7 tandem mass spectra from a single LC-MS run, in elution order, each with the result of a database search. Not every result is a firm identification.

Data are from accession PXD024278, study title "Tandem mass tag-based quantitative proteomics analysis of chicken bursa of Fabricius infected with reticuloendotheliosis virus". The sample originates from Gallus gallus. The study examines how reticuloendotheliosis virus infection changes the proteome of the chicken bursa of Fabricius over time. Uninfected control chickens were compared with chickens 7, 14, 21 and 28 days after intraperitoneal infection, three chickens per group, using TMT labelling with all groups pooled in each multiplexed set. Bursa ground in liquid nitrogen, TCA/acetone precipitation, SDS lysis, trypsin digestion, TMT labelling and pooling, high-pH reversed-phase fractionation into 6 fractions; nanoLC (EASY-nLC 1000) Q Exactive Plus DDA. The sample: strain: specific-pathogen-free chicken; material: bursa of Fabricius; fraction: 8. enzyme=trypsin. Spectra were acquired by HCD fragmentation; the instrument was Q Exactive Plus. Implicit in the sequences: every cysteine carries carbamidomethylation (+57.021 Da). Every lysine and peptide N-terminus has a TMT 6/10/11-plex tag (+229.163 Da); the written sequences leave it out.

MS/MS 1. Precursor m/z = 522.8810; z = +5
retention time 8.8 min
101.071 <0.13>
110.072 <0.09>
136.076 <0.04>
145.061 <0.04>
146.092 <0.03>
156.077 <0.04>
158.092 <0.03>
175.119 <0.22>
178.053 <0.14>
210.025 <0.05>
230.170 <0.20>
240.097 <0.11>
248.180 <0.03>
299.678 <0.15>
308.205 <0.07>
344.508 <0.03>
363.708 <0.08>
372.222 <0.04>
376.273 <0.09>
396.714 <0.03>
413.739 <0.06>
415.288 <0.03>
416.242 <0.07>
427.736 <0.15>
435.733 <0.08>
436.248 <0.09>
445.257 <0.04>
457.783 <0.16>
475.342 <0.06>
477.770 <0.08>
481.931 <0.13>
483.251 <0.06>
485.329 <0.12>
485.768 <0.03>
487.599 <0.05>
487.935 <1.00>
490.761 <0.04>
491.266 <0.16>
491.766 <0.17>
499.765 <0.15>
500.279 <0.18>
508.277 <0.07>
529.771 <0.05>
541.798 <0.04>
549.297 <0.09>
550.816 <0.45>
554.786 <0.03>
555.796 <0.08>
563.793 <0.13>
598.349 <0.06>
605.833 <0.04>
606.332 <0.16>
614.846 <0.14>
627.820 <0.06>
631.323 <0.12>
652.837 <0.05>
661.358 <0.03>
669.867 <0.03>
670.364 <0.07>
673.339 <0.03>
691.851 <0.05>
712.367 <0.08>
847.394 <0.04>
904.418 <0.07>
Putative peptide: none found

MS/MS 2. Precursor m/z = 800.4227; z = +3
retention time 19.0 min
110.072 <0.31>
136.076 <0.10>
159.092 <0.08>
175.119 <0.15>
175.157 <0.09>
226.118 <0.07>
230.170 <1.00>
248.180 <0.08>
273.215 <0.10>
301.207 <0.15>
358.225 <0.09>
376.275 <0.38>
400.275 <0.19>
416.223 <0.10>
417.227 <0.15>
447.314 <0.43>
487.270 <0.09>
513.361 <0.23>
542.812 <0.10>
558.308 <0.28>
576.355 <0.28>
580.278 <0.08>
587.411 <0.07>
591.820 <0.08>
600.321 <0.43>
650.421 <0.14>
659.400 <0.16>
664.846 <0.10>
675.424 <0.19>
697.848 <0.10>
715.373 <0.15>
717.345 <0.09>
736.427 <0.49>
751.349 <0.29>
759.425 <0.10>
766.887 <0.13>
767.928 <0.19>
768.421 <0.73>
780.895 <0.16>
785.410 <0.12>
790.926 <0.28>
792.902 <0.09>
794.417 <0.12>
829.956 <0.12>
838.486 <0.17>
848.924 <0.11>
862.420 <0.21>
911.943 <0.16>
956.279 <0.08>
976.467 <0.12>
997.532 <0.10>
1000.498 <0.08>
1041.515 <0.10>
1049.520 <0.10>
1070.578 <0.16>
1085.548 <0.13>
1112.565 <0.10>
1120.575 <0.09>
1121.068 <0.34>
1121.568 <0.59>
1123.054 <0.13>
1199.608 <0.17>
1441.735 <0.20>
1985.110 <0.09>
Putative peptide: AVIHYRDDETMYVEAK via the M+1 peak - 0.99
Intensity explained: 48%
Order taken from the database: Y5-D7
Assigned peaks: [(376.275, "y1"), (447.314, "y2"), (576.355, "y3"), (675.424, "y4"), (838.486, "y5"), (1070.578, "y7"), (1199.608, "y8"), (1049.520, "y15++"), (301.207, "b1"), (400.275, "b2"), (513.361, "b3"), (650.421, "b4"), (542.812, "b7++"), (600.321, "b8++"), (664.846, "b9++"), (715.373, "b10++"), (780.895, "b11++"), (862.420, "b12++"), (911.943, "b13++"), (976.467, "b14++"), (591.820, "b8-NH3++"), (273.215, "a1"), (794.417, "precursor-NH3+++"), (110.072, "H immonium"), (136.076, "Y immonium"), (230.170, "tag ion")]

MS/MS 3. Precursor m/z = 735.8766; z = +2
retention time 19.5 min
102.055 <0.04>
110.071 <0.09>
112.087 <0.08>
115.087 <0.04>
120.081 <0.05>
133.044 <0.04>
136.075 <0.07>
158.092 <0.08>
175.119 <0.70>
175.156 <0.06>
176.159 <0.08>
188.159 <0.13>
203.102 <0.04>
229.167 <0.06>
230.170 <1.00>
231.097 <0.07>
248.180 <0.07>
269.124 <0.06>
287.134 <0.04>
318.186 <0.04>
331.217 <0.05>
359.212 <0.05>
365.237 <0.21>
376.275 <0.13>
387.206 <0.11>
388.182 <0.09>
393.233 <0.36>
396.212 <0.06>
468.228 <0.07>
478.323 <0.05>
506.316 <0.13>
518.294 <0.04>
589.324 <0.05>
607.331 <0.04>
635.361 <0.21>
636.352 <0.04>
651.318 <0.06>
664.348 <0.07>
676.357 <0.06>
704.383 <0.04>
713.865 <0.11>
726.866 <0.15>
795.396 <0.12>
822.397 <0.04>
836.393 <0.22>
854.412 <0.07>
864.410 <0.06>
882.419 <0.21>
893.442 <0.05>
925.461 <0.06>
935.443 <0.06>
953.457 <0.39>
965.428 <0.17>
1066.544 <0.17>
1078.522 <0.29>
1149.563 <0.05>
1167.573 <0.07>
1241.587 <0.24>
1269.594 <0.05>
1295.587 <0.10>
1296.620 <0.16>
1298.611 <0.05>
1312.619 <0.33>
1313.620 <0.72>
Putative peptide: YLECSALTQ[Deamidated]R - 0.99
Intensity explained: 64%
Order taken from the database: none
Assigned peaks: [(175.119, "y1"), (518.294, "y4"), (589.324, "y5"), (676.357, "y6"), (836.393, "y7"), (965.428, "y8"), (1078.522, "y9"), (393.233, "b1"), (506.316, "b2"), (635.361, "b3"), (795.396, "b4"), (882.419, "b5"), (953.457, "b6"), (1066.544, "b7"), (1167.573, "b8"), (1296.620, "b9"), (158.092, "y1-NH3"), (287.134, "y2-NH3"), (388.182, "y3-NH3"), (864.410, "b5-H2O"), (935.443, "b6-H2O"), (1149.563, "b8-H2O"), (365.237, "a1"), (478.323, "a2"), (925.461, "a6"), (726.866, "precursor-H2O++"), (203.102, "int. TQ[Deamidated]-CO"), (231.097, "int. TQ[Deamidated]"), (102.055, "E immonium"), (112.087, "R-NH3 immonium"), (133.044, "C(cam) immonium"), (136.075, "Y immonium"), (230.170, "tag ion")]

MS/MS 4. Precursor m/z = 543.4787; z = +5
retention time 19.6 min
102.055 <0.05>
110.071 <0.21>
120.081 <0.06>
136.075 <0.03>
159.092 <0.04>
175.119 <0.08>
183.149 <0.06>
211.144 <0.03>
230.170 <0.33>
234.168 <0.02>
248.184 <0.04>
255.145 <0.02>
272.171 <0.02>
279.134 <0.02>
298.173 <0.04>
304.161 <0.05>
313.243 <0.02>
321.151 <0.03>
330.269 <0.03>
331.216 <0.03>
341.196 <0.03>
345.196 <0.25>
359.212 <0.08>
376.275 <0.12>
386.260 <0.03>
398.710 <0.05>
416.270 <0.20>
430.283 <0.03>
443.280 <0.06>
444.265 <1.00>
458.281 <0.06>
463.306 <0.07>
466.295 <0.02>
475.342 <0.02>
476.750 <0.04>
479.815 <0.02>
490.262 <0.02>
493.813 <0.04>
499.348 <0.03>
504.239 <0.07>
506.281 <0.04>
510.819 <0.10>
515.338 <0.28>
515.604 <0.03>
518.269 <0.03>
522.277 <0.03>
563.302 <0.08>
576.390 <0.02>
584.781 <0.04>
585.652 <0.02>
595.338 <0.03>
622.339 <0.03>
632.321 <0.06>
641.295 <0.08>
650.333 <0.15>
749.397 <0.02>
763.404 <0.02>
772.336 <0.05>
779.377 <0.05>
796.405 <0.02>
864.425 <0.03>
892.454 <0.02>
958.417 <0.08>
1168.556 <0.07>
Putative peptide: EFGSVDGEHKPIWMHAEER via the M+1 peak - 0.99
Intensity explained: 37%
Order taken from the database: G7-H9, P11-I12, A16-E17
Assigned peaks: [(175.119, "y1"), (304.161, "y2"), (504.239, "y4"), (641.295, "y5"), (321.151, "y5++"), (772.336, "y6"), (958.417, "y7"), (1168.556, "y9"), (584.781, "y9++"), (763.404, "y10++"), (359.212, "b1"), (506.281, "b2"), (563.302, "b3"), (650.333, "b4"), (749.397, "b5"), (864.425, "b6"), (515.604, "b10+++"), (585.652, "b12+++"), (632.321, "b4-H2O"), (331.216, "a1"), (622.339, "a4"), (102.055, "E immonium"), (110.071, "H immonium"), (120.081, "F immonium"), (159.092, "W immonium"), (230.170, "tag ion")]

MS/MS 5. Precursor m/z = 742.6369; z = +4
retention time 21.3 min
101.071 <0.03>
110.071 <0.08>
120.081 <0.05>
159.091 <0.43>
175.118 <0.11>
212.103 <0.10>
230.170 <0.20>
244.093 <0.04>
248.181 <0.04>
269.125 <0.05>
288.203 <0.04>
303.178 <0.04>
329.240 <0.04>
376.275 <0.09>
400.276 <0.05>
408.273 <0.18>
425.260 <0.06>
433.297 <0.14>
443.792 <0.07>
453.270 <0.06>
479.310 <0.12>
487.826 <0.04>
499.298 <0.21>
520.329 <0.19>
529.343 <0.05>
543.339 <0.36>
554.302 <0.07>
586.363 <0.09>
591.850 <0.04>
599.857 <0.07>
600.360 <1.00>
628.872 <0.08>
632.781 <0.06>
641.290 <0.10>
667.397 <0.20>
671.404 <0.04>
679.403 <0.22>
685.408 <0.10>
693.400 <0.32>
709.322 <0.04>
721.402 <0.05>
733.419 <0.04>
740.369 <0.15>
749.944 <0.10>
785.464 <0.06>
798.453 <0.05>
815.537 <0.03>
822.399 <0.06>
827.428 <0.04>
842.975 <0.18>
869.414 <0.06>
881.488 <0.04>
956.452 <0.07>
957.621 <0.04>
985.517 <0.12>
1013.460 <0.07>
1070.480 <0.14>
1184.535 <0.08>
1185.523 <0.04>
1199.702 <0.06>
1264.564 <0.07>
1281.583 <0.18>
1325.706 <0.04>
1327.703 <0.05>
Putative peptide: KIDAAQNWLADPNGGSEGEEHIR via the M+2 peak - 0.99
Intensity explained: 67%
Order taken from the database: K1-D3, G18-E19
Assigned peaks: [(175.118, "y1"), (288.203, "y2"), (425.260, "y3"), (554.302, "y4"), (740.369, "y6"), (869.414, "y7"), (956.452, "y8"), (1013.460, "y9"), (1070.480, "y10"), (1184.535, "y11"), (1281.583, "y12"), (641.290, "y12++"), (815.537, "b3"), (408.273, "b3++"), (443.792, "b4++"), (957.621, "b5"), (479.310, "b5++"), (543.339, "b6++"), (1199.702, "b7"), (600.360, "b7++"), (693.400, "b8++"), (749.944, "b9++"), (785.464, "b10++"), (842.975, "b11++"), (1264.564, "y12-NH3"), (632.781, "y12-NH3++"), (591.850, "b7-NH3++"), (212.103, "int. PN"), (269.125, "int. PNG"), (101.071, "Q immonium"), (110.071, "H immonium"), (159.091, "W immonium"), (230.170, "tag ion")]

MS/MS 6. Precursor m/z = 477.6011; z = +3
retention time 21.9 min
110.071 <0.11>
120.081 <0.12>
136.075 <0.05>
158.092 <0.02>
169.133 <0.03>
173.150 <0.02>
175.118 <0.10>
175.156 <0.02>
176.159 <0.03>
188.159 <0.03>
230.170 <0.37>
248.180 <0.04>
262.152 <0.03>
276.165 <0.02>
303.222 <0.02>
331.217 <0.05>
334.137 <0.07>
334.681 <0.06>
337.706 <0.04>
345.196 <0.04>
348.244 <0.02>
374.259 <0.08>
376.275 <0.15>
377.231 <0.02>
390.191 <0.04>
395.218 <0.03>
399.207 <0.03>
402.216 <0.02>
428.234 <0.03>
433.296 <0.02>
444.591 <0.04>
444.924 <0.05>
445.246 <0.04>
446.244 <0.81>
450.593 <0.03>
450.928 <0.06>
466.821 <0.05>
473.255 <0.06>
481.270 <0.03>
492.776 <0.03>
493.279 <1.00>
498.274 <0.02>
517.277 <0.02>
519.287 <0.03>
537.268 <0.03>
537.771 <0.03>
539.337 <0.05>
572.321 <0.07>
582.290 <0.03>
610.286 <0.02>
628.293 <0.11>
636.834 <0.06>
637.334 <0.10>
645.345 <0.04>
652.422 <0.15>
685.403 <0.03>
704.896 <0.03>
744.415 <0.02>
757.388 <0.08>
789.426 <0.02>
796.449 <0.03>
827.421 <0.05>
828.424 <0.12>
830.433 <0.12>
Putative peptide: TDPVDIYK + a sodium ion in place of a proton (+21.982 Da) (site open) - 0.90
Assigned peaks: [(376.275, "y1"), (539.337, "y2"), (652.422, "y3"), (789.426, "y4"), (395.218, "y4++"), (493.279, "y6++"), (331.217, "b1"), (446.244, "b2"), (428.234, "b2-H2O"), (303.222, "a1"), (334.137, "int. PVD[Cation:Na]"), (610.286, "int. PVD[Cation:Na]IY"), (136.075, "Y immonium"), (230.170, "tag ion")]

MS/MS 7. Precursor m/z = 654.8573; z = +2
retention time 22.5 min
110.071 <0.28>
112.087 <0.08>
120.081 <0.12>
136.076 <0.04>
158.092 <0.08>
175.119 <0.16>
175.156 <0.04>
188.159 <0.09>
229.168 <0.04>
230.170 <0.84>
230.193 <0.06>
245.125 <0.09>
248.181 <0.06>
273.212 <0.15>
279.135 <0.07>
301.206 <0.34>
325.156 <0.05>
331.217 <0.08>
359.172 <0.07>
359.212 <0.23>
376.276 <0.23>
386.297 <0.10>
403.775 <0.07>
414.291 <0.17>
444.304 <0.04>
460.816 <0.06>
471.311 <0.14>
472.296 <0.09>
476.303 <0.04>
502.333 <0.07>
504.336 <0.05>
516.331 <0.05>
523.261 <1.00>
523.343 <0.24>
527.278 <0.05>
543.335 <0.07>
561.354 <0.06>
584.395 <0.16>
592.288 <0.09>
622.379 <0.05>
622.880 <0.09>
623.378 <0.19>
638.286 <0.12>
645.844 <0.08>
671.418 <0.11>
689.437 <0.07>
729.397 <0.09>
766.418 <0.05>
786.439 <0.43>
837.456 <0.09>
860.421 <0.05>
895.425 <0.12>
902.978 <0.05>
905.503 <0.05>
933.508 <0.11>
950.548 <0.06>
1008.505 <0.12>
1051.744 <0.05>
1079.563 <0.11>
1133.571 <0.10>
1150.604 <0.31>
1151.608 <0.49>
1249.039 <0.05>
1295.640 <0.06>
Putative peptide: AIGLSN[Deamidated]FNSR - 0.99
Intensity explained: 47%
Order taken from the database: N8-S9
Assigned peaks: [(175.119, "y1"), (523.261, "y4"), (638.286, "y5"), (895.425, "y8"), (1008.505, "y9"), (301.206, "b1"), (414.291, "b2"), (471.311, "b3"), (584.395, "b4"), (671.418, "b5"), (933.508, "b7"), (158.092, "y1-NH3"), (245.125, "y2-NH3"), (359.172, "y3-NH3"), (273.212, "a1"), (386.297, "a2"), (645.844, "precursor-H2O++"), (112.087, "R-NH3 immonium"), (120.081, "F immonium"), (230.170, "tag ion")]